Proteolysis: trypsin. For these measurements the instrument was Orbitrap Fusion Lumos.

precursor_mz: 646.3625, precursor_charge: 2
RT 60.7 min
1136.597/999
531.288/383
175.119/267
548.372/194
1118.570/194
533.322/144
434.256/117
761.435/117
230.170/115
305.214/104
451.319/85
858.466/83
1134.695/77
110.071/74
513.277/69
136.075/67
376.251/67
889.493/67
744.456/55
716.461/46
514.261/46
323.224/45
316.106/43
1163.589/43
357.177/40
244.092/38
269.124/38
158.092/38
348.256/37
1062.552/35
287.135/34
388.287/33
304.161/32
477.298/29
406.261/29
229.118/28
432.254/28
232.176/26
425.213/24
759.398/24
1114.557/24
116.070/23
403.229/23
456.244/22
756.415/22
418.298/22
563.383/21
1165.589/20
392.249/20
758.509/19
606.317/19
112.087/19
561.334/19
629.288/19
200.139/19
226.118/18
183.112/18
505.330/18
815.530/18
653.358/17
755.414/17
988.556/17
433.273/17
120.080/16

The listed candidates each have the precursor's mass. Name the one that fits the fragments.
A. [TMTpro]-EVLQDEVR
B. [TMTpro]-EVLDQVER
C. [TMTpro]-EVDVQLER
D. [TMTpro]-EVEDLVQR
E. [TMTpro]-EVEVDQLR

Best fit: B
Matches among the b and y ions: 7 for A, 11 for B, 7 for C, 5 for D and 7 for E.

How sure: 99%
Assignments: Imm-R-NH3 112.09, y1-NH3 158.09, y1 175.12, y2-NH3 287.14, y2 304.16, tag ion 305.21, int. LDQ 357.18, y3 403.23, a1 406.26, b1 434.26, int. VLDQ 456.24, a2 505.33, y4-H2O 513.28, y4-NH3 514.26, y4 531.29, b2 533.32, y5-NH3 629.29, y6 759.40, b4 761.44, y7 858.47, b5 889.49, b6 988.56